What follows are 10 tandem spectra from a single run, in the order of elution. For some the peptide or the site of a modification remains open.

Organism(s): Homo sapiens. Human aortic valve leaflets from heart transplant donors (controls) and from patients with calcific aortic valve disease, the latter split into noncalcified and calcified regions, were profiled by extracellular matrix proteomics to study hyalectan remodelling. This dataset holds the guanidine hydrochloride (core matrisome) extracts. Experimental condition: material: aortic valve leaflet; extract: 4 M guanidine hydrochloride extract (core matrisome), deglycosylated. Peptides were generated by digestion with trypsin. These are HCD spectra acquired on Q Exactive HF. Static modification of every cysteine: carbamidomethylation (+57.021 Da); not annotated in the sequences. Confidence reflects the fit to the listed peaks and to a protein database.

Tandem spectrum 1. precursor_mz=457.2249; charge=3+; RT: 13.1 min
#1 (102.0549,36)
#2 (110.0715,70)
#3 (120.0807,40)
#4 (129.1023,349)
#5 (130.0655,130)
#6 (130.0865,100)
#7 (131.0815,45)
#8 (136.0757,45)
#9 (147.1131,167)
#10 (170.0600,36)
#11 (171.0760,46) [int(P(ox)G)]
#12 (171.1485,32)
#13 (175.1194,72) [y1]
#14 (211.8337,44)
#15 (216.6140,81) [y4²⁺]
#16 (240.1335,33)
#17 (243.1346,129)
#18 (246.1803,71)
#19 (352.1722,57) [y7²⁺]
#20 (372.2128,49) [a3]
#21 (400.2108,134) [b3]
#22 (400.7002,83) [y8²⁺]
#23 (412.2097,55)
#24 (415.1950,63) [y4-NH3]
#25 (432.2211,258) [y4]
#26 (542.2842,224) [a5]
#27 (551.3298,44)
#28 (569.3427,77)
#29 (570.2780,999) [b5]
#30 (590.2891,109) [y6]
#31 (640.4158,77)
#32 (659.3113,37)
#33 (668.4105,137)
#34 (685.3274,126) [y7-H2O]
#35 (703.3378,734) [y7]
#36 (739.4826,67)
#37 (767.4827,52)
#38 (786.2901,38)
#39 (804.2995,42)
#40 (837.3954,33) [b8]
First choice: RGWP(ox)GPP(ox)GTP(ox)GSR (favoured, 75%)
Neutral mass: 1368.653 Da

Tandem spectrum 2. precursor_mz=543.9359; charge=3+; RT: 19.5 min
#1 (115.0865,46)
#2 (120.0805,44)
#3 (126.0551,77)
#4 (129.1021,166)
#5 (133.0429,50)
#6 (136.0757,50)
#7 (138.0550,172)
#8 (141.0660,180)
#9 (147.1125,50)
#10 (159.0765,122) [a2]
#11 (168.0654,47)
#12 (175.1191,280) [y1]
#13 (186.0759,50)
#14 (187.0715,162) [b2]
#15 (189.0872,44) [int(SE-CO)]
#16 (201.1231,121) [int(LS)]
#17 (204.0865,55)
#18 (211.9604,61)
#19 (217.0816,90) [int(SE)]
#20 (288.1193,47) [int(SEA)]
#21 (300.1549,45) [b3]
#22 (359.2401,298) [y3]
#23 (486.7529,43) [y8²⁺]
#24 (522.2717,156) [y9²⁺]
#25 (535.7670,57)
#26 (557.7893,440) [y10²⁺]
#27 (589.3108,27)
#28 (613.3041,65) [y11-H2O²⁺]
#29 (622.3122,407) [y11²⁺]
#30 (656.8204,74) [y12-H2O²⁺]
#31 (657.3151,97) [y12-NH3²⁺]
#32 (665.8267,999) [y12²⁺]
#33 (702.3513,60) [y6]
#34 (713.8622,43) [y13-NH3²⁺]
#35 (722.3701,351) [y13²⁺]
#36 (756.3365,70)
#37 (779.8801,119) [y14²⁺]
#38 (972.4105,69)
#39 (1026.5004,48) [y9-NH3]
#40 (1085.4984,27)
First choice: ADLSEAANRNNDALR (secure, 99%)
Elemental formula: C64H108N24O26 | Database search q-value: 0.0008 | Organism: Homo sapiens | Neutral mass: 1628.786 Da

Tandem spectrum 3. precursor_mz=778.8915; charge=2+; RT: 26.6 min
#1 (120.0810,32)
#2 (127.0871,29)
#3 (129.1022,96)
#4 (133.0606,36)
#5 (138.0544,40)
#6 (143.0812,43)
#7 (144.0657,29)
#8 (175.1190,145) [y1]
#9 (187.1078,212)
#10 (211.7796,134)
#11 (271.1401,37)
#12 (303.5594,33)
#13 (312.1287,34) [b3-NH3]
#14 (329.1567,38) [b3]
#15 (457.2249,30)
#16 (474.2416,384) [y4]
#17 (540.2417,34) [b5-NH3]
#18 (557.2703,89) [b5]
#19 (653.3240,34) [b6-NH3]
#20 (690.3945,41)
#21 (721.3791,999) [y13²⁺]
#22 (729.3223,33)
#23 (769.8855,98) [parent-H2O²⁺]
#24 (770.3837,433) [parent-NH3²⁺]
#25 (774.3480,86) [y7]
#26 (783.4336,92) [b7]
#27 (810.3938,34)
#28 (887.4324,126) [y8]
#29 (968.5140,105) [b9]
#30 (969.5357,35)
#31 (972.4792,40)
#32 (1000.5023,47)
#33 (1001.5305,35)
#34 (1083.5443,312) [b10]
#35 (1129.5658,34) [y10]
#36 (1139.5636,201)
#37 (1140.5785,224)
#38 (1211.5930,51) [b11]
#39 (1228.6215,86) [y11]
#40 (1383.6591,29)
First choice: N(deam)GRVEIIANDQGNR (probable, 90%)
Elemental formula: C62H105N23O24 | Organism: Homo sapiens | Neutral mass: 1555.768 Da

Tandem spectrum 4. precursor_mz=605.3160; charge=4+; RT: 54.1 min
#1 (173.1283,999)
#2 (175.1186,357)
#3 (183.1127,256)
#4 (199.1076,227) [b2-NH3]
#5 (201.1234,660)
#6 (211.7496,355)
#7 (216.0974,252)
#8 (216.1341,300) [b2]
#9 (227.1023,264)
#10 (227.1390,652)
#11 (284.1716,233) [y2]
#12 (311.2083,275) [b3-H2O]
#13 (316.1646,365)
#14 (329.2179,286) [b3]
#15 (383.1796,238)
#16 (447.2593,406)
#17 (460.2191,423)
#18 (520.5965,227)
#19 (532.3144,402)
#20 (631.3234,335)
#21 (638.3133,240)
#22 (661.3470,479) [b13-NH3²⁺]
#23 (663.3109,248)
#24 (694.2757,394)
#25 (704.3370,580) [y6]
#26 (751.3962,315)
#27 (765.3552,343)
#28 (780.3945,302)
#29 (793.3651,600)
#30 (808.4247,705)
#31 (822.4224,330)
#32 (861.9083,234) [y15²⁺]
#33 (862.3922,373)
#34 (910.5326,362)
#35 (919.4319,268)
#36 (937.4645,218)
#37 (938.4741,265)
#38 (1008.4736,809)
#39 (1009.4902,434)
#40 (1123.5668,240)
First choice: SKLPGIVAEGRDDLYVSDAFHK selected as M+1 (outside chance, 35%)
Neutral mass: 2417.235 Da (M+1 peak)

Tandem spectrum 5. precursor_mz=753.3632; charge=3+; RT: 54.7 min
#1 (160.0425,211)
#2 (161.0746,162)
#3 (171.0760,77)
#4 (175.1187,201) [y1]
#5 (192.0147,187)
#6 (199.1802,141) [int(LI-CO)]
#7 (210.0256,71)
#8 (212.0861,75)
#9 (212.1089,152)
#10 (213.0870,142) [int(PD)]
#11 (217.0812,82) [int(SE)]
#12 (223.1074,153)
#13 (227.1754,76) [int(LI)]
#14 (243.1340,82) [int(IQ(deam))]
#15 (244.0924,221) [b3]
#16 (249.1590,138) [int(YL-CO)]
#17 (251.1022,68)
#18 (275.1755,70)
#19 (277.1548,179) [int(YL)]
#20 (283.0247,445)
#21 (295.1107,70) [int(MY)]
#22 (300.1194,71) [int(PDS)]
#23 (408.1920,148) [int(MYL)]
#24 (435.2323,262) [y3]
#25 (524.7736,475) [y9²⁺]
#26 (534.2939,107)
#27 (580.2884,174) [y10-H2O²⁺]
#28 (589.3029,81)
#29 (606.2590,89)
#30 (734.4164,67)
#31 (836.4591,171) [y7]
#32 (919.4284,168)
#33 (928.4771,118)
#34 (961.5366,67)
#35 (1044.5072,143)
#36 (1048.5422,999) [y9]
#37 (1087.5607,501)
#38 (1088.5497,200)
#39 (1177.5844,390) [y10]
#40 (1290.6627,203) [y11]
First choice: GGETSEMYLIQ(deam)PDSSVKPYR (probable, 90%)
Elemental formula: C98H152N24O35S | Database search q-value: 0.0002 | Organism: Homo sapiens | Neutral mass: 2257.068 Da

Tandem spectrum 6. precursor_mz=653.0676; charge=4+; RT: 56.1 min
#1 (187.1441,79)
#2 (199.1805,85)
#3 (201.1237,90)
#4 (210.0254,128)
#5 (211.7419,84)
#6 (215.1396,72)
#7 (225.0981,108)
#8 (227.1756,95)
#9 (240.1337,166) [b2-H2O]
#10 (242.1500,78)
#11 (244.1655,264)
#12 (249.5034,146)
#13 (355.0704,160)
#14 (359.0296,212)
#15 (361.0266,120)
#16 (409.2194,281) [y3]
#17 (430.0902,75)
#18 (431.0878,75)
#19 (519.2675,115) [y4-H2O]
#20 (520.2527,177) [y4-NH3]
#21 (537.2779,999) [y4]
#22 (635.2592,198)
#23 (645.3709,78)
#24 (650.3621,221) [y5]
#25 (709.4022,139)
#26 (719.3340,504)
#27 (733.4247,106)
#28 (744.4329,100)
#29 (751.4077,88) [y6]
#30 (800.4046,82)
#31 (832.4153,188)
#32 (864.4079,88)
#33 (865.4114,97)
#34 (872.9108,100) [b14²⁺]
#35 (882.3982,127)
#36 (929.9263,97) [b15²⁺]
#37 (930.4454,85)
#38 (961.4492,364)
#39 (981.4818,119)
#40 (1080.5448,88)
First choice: EKLQ(deam)EEMLQREEAENTLQSFR (outside chance, 30%); or EKLQEEMLQ(deam)REEAENTLQSFR (outside chance, 30%); or EKLQEEMLQREEAEN(deam)TLQSFR (outside chance, 20%)
Neutral mass: 2608.241 Da

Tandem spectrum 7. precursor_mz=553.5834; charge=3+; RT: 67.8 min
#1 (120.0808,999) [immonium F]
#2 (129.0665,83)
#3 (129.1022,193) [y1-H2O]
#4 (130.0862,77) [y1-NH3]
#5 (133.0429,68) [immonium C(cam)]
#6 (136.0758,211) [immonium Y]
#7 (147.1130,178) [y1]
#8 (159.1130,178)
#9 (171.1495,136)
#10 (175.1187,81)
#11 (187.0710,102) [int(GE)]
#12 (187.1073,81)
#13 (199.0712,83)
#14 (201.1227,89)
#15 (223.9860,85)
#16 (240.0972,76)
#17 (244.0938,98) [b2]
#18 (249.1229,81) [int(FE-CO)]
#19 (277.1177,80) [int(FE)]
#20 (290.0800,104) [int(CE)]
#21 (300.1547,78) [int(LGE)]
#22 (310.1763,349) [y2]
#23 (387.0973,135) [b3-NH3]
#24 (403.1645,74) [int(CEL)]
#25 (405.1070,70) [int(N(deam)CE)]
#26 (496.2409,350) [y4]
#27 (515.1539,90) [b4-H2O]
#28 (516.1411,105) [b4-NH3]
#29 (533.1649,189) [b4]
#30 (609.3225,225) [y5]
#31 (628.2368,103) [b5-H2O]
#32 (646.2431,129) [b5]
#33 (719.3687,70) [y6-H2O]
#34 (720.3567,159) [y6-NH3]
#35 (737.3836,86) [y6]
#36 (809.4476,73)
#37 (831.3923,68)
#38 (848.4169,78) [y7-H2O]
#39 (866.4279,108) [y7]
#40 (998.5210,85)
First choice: QN(deam)CELFEQLGEYK (secure, 98%)
Elemental formula: C72H107N17O26S | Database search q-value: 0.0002 | Organism: Homo sapiens | Neutral mass: 1657.728 Da

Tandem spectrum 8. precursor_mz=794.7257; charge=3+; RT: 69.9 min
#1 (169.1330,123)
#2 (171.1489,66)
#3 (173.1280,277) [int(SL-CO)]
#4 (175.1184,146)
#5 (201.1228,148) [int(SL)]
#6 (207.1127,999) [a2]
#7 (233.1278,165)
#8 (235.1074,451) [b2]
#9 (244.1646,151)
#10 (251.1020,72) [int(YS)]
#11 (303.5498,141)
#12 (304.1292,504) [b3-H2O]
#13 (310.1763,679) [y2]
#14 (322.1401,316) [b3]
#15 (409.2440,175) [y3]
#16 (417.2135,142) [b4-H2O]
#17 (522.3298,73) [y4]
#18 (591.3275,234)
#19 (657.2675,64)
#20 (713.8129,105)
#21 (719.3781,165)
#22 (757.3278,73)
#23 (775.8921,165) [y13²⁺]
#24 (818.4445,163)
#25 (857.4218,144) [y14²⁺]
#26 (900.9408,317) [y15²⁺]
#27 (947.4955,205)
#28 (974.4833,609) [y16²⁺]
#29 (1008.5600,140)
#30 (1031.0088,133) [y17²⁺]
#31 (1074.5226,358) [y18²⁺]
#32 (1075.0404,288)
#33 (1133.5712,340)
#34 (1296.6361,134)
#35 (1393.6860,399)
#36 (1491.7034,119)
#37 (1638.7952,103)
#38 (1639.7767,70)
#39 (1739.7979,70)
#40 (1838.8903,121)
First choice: AYSLFSYN(deam)TQGRDNELLVYK (uncertain, 40%); or AYSLFSYNTQGRDN(deam)ELLVYK (outside chance, 35%); or AYSLFSYNTQ(deam)GRDNELLVYK (outside chance, 10%)
Organism: Homo sapiens | Neutral mass: 2381.155 Da

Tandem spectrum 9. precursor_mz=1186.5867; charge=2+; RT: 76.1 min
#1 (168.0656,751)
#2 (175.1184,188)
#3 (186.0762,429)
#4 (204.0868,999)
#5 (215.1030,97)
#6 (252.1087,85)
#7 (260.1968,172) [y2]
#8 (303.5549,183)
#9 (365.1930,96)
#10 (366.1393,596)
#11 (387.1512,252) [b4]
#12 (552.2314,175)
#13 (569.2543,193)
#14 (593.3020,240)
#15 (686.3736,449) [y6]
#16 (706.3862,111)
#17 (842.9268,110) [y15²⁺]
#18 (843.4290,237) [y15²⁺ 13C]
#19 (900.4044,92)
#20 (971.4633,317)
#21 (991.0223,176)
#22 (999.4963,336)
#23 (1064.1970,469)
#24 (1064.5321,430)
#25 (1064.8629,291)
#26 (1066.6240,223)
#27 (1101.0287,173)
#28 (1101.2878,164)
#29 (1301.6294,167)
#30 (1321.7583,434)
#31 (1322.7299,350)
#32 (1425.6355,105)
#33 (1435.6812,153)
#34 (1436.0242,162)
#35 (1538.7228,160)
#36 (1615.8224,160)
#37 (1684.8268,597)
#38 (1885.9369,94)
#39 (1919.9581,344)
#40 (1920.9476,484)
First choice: GDVDVSLPEVEGEMKVPDVDIK selected as M+2 (uncertain, 60%)
Neutral mass: 2371.159 Da (M+2 peak)

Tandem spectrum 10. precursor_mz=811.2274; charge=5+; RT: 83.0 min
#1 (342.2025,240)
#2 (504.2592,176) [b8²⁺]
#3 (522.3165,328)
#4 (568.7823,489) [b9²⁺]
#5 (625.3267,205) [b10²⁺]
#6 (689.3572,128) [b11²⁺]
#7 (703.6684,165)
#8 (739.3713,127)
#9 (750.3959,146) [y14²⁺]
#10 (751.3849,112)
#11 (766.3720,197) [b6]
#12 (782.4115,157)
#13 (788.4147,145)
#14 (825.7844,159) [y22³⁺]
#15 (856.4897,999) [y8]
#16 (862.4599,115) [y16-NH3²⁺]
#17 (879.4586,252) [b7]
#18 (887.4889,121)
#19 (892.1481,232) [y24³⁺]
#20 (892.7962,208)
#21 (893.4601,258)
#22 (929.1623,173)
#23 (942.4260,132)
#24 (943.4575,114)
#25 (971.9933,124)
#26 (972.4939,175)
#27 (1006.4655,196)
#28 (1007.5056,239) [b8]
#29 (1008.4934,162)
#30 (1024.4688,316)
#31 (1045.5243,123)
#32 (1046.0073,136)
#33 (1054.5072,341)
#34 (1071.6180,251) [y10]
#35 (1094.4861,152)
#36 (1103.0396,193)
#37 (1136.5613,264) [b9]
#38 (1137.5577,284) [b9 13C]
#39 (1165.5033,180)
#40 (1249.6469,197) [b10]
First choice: KLHEEEIQELQAQIQEQHVQIDVDVSKPDLTAALR selected as M+1 (favoured, 80%)
Neutral mass: 4051.101 Da (M+1 peak)